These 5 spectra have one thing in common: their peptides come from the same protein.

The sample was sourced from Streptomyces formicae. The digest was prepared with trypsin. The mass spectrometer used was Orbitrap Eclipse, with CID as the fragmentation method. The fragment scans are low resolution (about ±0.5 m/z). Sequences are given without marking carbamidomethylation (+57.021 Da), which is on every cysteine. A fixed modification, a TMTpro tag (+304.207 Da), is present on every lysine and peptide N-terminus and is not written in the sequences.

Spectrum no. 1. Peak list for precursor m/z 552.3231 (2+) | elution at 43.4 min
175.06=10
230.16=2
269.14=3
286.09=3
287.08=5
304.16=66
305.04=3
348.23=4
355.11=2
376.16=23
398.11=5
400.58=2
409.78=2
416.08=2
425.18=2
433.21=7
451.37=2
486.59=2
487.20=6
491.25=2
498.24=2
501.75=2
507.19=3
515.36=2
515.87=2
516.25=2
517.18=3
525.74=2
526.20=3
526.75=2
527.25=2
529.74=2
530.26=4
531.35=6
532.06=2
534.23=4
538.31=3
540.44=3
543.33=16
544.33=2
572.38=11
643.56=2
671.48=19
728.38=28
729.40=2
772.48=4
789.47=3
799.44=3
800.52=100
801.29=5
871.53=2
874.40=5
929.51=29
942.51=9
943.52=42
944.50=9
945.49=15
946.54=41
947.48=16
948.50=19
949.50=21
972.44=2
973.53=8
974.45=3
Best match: APVVEER
Confidence in the match: high
Annotation:
175.06=10 y1
230.16=2 ?
269.14=3 ?
286.09=3 y2-H2O
287.08=5 y2-NH3
304.16=66 y2
305.04=3 ?
348.23=4 a1
355.11=2 ?
376.16=23 b1
398.11=5 ?
400.58=2 ?
409.78=2 ?
416.08=2 ?
425.18=2 ?
433.21=7 y3
451.37=2 ?
486.59=2 ?
487.20=6 ?
491.25=2 ?
498.24=2 ?
501.75=2 ?
507.19=3 ?
515.36=2 ?
515.87=2 ?
516.25=2 ?
517.18=3 ?
525.74=2 ?
526.20=3 ?
526.75=2 ?
527.25=2 ?
529.74=2 ?
530.26=4 ?
531.35=6 ?
532.06=2 ?
534.23=4 ?
538.31=3 ?
540.44=3 ?
543.33=16 prec-H2O++
544.33=2 ?
572.38=11 b3
643.56=2 ?
671.48=19 b4
728.38=28 y6
729.40=2 y6 M+1
772.48=4 a5
789.47=3 ?
799.44=3 ?
800.52=100 b5
801.29=5 ?
871.53=2 ?
874.40=5 ?
929.51=29 b6
942.51=9 ?
943.52=42 ?
944.50=9 ?
945.49=15 ?
946.54=41 ?
947.48=16 ?
948.50=19 ?
949.50=21 ?
972.44=2 ?
973.53=8 ?
974.45=3 ?

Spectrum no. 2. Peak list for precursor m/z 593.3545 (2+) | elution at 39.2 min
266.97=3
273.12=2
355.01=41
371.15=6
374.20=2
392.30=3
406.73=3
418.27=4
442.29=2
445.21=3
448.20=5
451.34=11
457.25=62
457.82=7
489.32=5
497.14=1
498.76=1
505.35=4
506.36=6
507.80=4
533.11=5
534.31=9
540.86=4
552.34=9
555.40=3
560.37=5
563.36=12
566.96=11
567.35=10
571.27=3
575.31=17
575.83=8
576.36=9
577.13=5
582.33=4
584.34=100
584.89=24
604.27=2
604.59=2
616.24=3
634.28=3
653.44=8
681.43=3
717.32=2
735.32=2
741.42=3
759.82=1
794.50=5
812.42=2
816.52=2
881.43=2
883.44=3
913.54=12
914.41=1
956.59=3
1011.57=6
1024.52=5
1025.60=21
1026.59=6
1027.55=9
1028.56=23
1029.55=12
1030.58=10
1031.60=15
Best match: SLVHAAQR
Confidence in the match: high
Annotation:
266.97=3 ?
273.12=2 ?
355.01=41 ?
371.15=6 ?
374.20=2 y3
392.30=3 b1
406.73=3 ?
418.27=4 ?
442.29=2 ?
445.21=3 y4
448.20=5 ?
451.34=11 ?
457.25=62 ?
457.82=7 ?
489.32=5 ?
497.14=1 ?
498.76=1 ?
505.35=4 b2
506.36=6 ?
507.80=4 ?
533.11=5 ?
534.31=9 ?
540.86=4 ?
552.34=9 ?
555.40=3 ?
560.37=5 ?
563.36=12 ?
566.96=11 ?
567.35=10 ?
571.27=3 ?
575.31=17 ?
575.83=8 ?
576.36=9 ?
577.13=5 ?
582.33=4 y5
584.34=100 prec-H2O++
584.89=24 ?
604.27=2 b3
604.59=2 ?
616.24=3 ?
634.28=3 ?
653.44=8 ?
681.43=3 y6
717.32=2 ?
735.32=2 ?
741.42=3 b4
759.82=1 ?
794.50=5 ?
812.42=2 b5
816.52=2 ?
881.43=2 ?
883.44=3 b6
913.54=12 ?
914.41=1 ?
956.59=3 ?
1011.57=6 b7
1024.52=5 ?
1025.60=21 ?
1026.59=6 ?
1027.55=9 ?
1028.56=23 ?
1029.55=12 ?
1030.58=10 ?
1031.60=15 ?

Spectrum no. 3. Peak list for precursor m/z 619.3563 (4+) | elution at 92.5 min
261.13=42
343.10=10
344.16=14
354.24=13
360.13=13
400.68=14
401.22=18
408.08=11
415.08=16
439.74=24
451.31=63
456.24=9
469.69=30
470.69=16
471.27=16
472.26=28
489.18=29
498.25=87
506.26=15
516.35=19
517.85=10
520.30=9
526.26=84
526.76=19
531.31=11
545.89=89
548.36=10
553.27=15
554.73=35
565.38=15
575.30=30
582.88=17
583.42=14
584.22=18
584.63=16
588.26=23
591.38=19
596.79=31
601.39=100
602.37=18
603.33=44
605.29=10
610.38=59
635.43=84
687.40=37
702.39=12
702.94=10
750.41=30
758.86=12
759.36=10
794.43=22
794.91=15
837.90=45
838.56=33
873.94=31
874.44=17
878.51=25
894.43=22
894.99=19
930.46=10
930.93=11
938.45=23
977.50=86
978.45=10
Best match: DPAVLSALPHGESPAIVDLIR
Confidence in the match: high
Annotation:
261.13=42 ?
343.10=10 ?
344.16=14 ?
354.24=13 ?
360.13=13 ?
400.68=14 ?
401.22=18 y3
408.08=11 ?
415.08=16 ?
439.74=24 ?
451.31=63 ?
456.24=9 ?
469.69=30 ?
470.69=16 ?
471.27=16 ?
472.26=28 ?
489.18=29 ?
498.25=87 ?
506.26=15 ?
516.35=19 y4
517.85=10 ?
520.30=9 ?
526.26=84 ?
526.76=19 ?
531.31=11 ?
545.89=89 ?
548.36=10 ?
553.27=15 ?
554.73=35 ?
565.38=15 ?
575.30=30 ?
582.88=17 ?
583.42=14 ?
584.22=18 ?
584.63=16 ?
588.26=23 b3
591.38=19 ?
596.79=31 y17+++
601.39=100 ?
602.37=18 ?
603.33=44 ?
605.29=10 ?
610.38=59 ?
635.43=84 ?
687.40=37 b4
702.39=12 y13++
702.94=10 ?
750.41=30 ?
758.86=12 y14++
759.36=10 ?
794.43=22 y15++
794.91=15 ?
837.90=45 y16++
838.56=33 ?
873.94=31 b15++
874.44=17 ?
878.51=25 y8-H2O
894.43=22 y17++
894.99=19 ?
930.46=10 b16++ or a7
930.93=11 ?
938.45=23 ?
977.50=86 ?
978.45=10 ?

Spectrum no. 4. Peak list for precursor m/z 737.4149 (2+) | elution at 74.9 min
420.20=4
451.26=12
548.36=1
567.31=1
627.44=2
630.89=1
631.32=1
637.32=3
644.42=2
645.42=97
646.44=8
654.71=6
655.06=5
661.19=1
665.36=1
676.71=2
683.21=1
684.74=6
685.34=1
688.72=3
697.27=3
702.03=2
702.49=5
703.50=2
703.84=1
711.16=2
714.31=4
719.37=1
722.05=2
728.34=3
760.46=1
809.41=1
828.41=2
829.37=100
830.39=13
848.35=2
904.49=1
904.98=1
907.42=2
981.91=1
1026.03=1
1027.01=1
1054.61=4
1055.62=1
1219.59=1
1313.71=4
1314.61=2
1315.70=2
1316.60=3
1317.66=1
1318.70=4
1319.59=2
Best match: DFFDPPK
Confidence in the match: high
Annotation:
420.20=4 b1
451.26=12 y1
548.36=1 y2
567.31=1 ?
627.44=2 ?
630.89=1 ?
631.32=1 ?
637.32=3 ?
644.42=2 ?
645.42=97 y3
646.44=8 y3 M+1
654.71=6 ?
655.06=5 ?
661.19=1 ?
665.36=1 ?
676.71=2 ?
683.21=1 ?
684.74=6 ?
685.34=1 ?
688.72=3 ?
697.27=3 b3-NH3
702.03=2 ?
702.49=5 ?
703.50=2 ?
703.84=1 ?
711.16=2 ?
714.31=4 b3
719.37=1 ?
722.05=2 ?
728.34=3 prec-H2O++
760.46=1 ?
809.41=1 ?
828.41=2 ?
829.37=100 b4
830.39=13 b4 M+1
848.35=2 ?
904.49=1 ?
904.98=1 ?
907.42=2 ?
981.91=1 ?
1026.03=1 ?
1027.01=1 ?
1054.61=4 y6
1055.62=1 y6 M+1
1219.59=1 ?
1313.71=4 ?
1314.61=2 ?
1315.70=2 ?
1316.60=3 ?
1317.66=1 ?
1318.70=4 ?
1319.59=2 ?

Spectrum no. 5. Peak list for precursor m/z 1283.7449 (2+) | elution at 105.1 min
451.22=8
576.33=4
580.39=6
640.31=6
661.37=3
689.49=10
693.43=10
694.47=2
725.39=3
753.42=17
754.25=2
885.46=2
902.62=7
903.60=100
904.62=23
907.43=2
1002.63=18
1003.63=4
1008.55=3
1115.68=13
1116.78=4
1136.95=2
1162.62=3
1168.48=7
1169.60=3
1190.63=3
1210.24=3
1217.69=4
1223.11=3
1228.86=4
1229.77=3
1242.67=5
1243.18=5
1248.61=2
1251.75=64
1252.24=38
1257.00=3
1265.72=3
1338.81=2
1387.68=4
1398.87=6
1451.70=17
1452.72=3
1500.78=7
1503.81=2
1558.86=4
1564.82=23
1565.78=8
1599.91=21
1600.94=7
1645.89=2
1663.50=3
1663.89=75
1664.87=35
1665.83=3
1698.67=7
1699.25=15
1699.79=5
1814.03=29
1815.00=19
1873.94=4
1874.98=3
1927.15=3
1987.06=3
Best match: STM[Oxidation]LPGTCLGLLVPILEK
Confidence in the match: high
Annotation:
451.22=8 y1
576.33=4 ?
580.39=6 y2
640.31=6 b3
661.37=3 ?
689.49=10 ?
693.43=10 y3
694.47=2 y3 M+1
725.39=3 a4
753.42=17 b4
754.25=2 b4 M+1
885.46=2 y5-H2O
902.62=7 ?
903.60=100 y5
904.62=23 y5 M+1
907.43=2 b6
1002.63=18 y6
1003.63=4 y6 M+1
1008.55=3 b7
1115.68=13 y7
1116.78=4 y7 M+1
1136.95=2 ?
1162.62=3 ?
1168.48=7 b8
1169.60=3 b8 M+1
1190.63=3 ?
1210.24=3 ?
1217.69=4 ?
1223.11=3 ?
1228.86=4 y8
1229.77=3 y8 M+1
1242.67=5 ?
1243.18=5 ?
1248.61=2 ?
1251.75=64 ?
1252.24=38 ?
1257.00=3 ?
1265.72=3 ?
1338.81=2 ?
1387.68=4 ?
1398.87=6 y10
1451.70=17 b11
1452.72=3 b11 M+1
1500.78=7 ?
1503.81=2 ?
1558.86=4 y11
1564.82=23 b12
1565.78=8 b12 M+1
1599.91=21 ?
1600.94=7 ?
1645.89=2 b13-H2O
1663.50=3 ?
1663.89=75 b13
1664.87=35 b13 M+1
1665.83=3 ?
1698.67=7 ?
1699.25=15 ?
1699.79=5 ?
1814.03=29 y14
1815.00=19 y14 M+1
1873.94=4 b15
1874.98=3 b15 M+1
1927.15=3 y15
1987.06=3 b16

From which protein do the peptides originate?
GDP-mannose 6-dehydrogenase (KY5_0166c, A0A291Q116).

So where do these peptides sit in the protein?
APVVEER (44-50), STMLPGTCLGLLVPILEK (126-143), DFFDPPK (170-176), SLVHAAQR (278-285), DPAVLSALPHGESPAIVDLIR (403-423).

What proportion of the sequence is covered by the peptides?
61 of 441 residues covered (14%).